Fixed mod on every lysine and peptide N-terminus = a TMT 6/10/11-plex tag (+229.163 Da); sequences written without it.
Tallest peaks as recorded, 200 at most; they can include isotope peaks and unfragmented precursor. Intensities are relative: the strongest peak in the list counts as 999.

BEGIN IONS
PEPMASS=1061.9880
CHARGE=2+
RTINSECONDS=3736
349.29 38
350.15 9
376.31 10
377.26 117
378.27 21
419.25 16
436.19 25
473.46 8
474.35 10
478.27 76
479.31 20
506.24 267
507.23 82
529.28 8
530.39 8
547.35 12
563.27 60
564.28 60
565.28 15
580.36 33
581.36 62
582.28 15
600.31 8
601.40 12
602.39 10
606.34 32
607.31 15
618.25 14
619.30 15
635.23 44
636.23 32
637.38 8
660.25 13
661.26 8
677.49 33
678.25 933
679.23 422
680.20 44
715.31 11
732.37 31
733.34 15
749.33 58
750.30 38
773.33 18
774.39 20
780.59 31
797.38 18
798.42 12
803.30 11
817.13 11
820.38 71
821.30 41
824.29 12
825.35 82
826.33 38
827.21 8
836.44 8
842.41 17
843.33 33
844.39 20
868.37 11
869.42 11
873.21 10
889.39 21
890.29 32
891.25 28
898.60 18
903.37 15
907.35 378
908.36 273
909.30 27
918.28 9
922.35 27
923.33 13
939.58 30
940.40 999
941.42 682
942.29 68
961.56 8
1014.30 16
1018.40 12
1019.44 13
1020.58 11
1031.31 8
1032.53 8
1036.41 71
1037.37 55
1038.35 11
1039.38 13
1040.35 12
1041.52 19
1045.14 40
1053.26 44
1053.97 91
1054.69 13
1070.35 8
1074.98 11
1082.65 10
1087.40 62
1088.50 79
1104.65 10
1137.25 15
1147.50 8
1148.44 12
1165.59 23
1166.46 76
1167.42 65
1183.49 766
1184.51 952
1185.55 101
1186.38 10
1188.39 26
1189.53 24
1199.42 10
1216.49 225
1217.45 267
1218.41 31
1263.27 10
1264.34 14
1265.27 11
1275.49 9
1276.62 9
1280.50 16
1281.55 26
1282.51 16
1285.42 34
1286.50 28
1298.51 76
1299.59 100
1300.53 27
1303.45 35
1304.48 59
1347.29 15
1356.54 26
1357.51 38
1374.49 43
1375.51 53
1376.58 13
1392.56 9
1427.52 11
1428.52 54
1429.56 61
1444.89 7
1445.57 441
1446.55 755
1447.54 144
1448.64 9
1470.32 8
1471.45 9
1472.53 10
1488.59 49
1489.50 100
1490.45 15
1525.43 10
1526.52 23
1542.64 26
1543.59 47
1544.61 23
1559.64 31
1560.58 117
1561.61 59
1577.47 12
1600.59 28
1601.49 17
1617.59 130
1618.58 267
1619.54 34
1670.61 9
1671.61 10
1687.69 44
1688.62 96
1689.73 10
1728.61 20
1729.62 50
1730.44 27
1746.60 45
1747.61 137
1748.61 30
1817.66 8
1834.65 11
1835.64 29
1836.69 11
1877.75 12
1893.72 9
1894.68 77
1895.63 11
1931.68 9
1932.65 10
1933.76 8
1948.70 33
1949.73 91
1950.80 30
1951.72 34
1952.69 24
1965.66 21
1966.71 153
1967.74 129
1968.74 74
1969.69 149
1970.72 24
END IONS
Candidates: {"FEGDFDFESANAQFNR": "99%"}
Modified residues: only the fixed ones
Mass error: +0.9 ppm
Residues whose order the peaks leave open: F14-N15
Annotated peaks: b6 (940.40) | b4 (678.25) | y10 (1183.49) | b6 isotope (941.42) | y12 (1445.57) | b4 isotope (679.23) | y8 (907.35) | y8 isotope (908.36) | b2 (506.24) | b8 (1216.49) | y14 (1617.59) | b1 (377.26) | y13 (1560.58) | precursor-NH3^2 (1053.97) | b5 (825.35) | b2 isotope (507.23) | y10-NH3 (1166.46) | a2 (478.27) | y11 (1298.51) | y9 (1036.41) | y7 (820.38) | y10-NH3 isotope (1167.42) | b7 (1087.40) | b3 (563.27) | y13 isotope (1561.61) | y6 (749.33) | y9 isotope (1037.37) | y12-NH3 (1428.52) | y15-NH3 (1729.62) | b11 (1488.59) | y13-NH3 (1543.59) | y15 (1746.60) | b13 (1687.69) | y5 (635.23) | b10 (1374.49) | y7 isotope (821.30) | a1 (349.29) | b5 isotope (826.33) | b9 (1303.45) | b9-H2O (1285.42) | b15 (1948.70) | y8-NH3 (890.29) | y6-NH3 (732.37) | b12 (1559.64) | y14-NH3 (1600.59) | b9-H2O isotope (1286.50) | y15-NH3 isotope (1730.44) | b6-H2O (922.35) | y11-NH3 (1281.55) | b10-H2O (1356.54) | y3 (436.19) | y13-NH3 isotope (1544.61) | y8-H2O (889.39) | b1 isotope (378.27) | y15-H2O (1728.61) | y14-NH3 isotope (1601.49) | y11-NH3 isotope (1282.51) | y6-NH3 isotope (733.34) | b6-H2O isotope (923.33)

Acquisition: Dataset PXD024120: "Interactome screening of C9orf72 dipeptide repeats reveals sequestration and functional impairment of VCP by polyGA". Species sampled: Homo sapiens. The sample was digested using trypsin. Instrument: Orbitrap Fusion Lumos, CID. The fragment scans are low resolution (about ±0.5 m/z).